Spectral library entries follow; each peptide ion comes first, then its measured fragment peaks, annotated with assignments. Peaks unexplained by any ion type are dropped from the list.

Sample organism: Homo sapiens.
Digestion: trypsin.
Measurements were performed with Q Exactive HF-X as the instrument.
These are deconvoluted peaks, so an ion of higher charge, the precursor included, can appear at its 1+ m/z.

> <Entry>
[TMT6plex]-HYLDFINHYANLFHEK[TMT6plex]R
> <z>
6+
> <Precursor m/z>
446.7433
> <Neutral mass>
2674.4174
110.072|682 = immonium H; 112.087|14 = immonium R-NH3; 120.081|682 = immonium F; 136.076|999 = immonium Y; 175.119|109 = y1+; 184.119|65 = b1++;
186.088|28 = int(AN); 200.140|18 = int(IN-CO); 201.124|18 = int(LD-CO); 207.113|46 = int(YA-CO); 224.115|29 = int(NH-CO); 228.135|16 = int(IN);
229.119|22 = int(LD); 230.171|326 = intact tag; 235.108|194 = int(YA); 252.110|76 = int(NH); 263.104|51 = int(DF); 267.108|40 = int(HE);
273.135|45 = int(HY-CO); 285.135|27 = int(FH); 301.130|42 = int(HY); 339.235|120 = a1+; 349.152|23 = int(YAN); 365.194|18 = int(INH);
367.230|560 = b1+; 376.188|14 = int(LDF); 415.173|21 = int(NHY); 486.211|22 = int(NHYA); 487.308|14 = int(EK[TMT6plex]); 502.298|70 = a2+;
515.352|15 = y2-NH3+; 530.294|241 = b2+; 532.379|204 = y2+; 615.383|67 = a3+; 624.370|15 = int(HEK[TMT6plex]); 643.377|65 = b3+;
644.398|25 = y3-NH3+; 661.421|120 = y3+; 758.406|557 = b4+; 781.453|70 = y4-NH3+; 798.480|582 = y4+; 877.479|49 = y12-NH3++;
905.474|153 = b5+; 928.522|21 = y5-NH3+; 945.549|245 = y5+; 1018.558|60 = b6+; 1058.634|88 = y6+; 1132.602|108 = b7+;
1155.651|20 = y7-NH3+; 1172.677|123 = y7+; 1226.689|32 = y8-NH3+; 1241.666|19 = a8+; 1243.715|241 = y8+; 1251.655|35 = b8-H2O+;
1252.637|39 = b8-NH3+; 1269.661|74 = b8+; 1406.779|196 = y9+; 1432.725|29 = b9+; 1503.763|26 = b10+; 1543.839|73 = y10+;
1617.808|18 = b11+; 1640.856|46 = y11-NH3+; 1657.882|37 = y11+; 1753.942|36 = y12-NH3+
Certainty: confident

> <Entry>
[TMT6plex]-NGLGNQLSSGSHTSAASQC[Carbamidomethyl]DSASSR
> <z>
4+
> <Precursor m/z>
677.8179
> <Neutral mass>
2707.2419
101.071|319 = immonium Q; 110.072|549 = immonium H; 112.087|75 = immonium R-NH3; 133.043|194 = immonium C(cam); 158.093|115 = y1-NH3+; 159.077|59 = int(SA);
172.072|329 = int(GN); 175.120|359 = y1+; 216.099|129 = int(SQ); 225.099|58 = int(SH); 230.171|895 = intact tag; 239.114|82 = int(HT);
245.125|106 = y2-NH3+; 262.152|77 = y2+; 282.121|65 = int(GSH); 332.157|75 = y3-NH3+; 344.214|129 = b1+; 349.184|288 = y3+;
401.236|527 = b2+; 420.221|245 = y4+; 486.325|196 = a3+; 507.254|999 = y5+; 514.320|956 = b3+; 571.342|537 = b4+;
622.281|560 = y6+; 685.385|756 = b5+; 782.313|745 = y7+; 785.448|128 = a6+; 796.416|92 = b6-NH3+; 813.445|934 = b6+;
891.872|77 = y18++; 892.361|143 = y8-H2O+; 893.348|118 = y8-NH3+; 910.373|110 = y8+; 926.529|185 = b7+; 997.402|205 = y9+;
1068.441|117 = y10+; 1139.478|72 = y11+; 1209.490|66 = y12-NH3+; 1226.512|239 = y12+; 1244.644|83 = b11+; 1327.557|157 = y13+;
1363.692|67 = b12-H2O+; 1381.705|76 = b12+; 1464.740|84 = b13-H2O+; 1482.755|178 = b13+; 1551.775|168 = b14-H2O+; 1569.784|122 = b14+;
1622.811|295 = b15-H2O+; 1640.824|129 = b15+; 1711.856|78 = b16+; 1780.886|69 = b17-H2O+
Certainty: confident

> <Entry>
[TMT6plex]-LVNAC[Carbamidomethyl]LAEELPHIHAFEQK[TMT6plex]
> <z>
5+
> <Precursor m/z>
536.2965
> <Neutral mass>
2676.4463
102.055|131 = immonium E; 110.071|352 = immonium H; 120.081|321 = immonium F; 133.043|372 = immonium C(cam); 157.134|153 = int(LA-CO); 173.093|255 = int(AE-CO);
185.129|151 = int(LA); 186.088|39 = int(NA); 201.087|388 = int(AE); 207.125|106 = int(PH-CO); 209.104|76 = int(HA); 215.140|49 = int(EL-CO);
223.156|86 = int(HI-CO); 230.171|504 = intact tag; 231.098|52 = int(EE-CO); 232.076|51 = int(AC[Carbamidomethyl]); 235.120|540 = int(PH); 241.083|50 = int(EE-H2O);
243.135|36 = int(EL); 246.128|258 = int(C[Carbamidomethyl]L-CO); 251.150|117 = int(HI); 259.093|135 = int(EE); 274.123|61 = int(C[Carbamidomethyl]L); 314.172|42 = int(LAE);
315.260|193 = a1+; 322.188|48 = int(IHA); 330.130|248 = int(AEE); 343.255|803 = b1+; 345.160|46 = int(AC[Carbamidomethyl]L); 348.204|172 = int(LPH);
376.277|480 = y1+; 414.328|72 = a2+; 442.324|630 = b2+; 443.216|88 = int(LAEE); 487.309|102 = y2-NH3+; 504.336|314 = y2+;
528.372|87 = a3+; 539.341|42 = b3-NH3+; 556.300|68 = int(PHIHA); 556.367|999 = b3+; 599.409|122 = a4+; 615.368|41 = y3-H2O+;
627.404|585 = b4+; 633.379|249 = y3+; 703.370|36 = int(PHIHAF); 759.442|51 = a5+; 770.408|87 = b5-NH3+; 780.448|338 = y4+;
787.435|124 = b5+; 851.485|364 = y5+; 971.524|65 = y6-NH3+; 988.544|646 = y6+; 1101.629|199 = y7+; 1238.687|169 = y8+;
1318.722|63 = y9-NH3+; 1335.742|613 = y9+; 1448.825|70 = y10+; 1706.909|69 = y12+; 1777.949|92 = y13+
Certainty: confident

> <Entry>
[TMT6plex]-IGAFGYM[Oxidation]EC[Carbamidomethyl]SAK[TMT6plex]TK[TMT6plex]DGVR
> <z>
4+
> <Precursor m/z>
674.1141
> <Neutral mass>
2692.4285
102.055|43 = immonium E; 112.087|49 = immonium R-NH3; 120.081|251 = immonium F; 133.043|56 = immonium C(cam); 136.076|633 = immonium Y; 158.093|63 = y1-NH3+;
175.119|467 = y1+; 230.171|999 = intact tag; 315.260|161 = a1+; 331.210|823 = y3+; 343.255|195 = b1+; 400.277|88 = b2+;
443.319|60 = a3+; 471.314|333 = b3+; 574.342|58 = int(TK[TMT6plex]D); 590.388|86 = a4+; 618.384|186 = b4+; 810.475|131 = a6+;
838.469|173 = b6+; 1332.839|43 = y8+; 1419.875|171 = y9+; 1579.904|101 = y10+; 1580.905|109 = y10+ M+1; 1690.933|62 = y11-H2O+;
1708.946|119 = y11+; 1791.984|357 = y12-CH4SO+; 1955.047|105 = y13-CH4SO+; 2012.072|203 = y14-CH4SO+; 2287.198|128 = y17-CH4SO+; 2299.242|409 = b15-CH4SO+;
2356.264|42 = b16-CH4SO+
Certainty: confident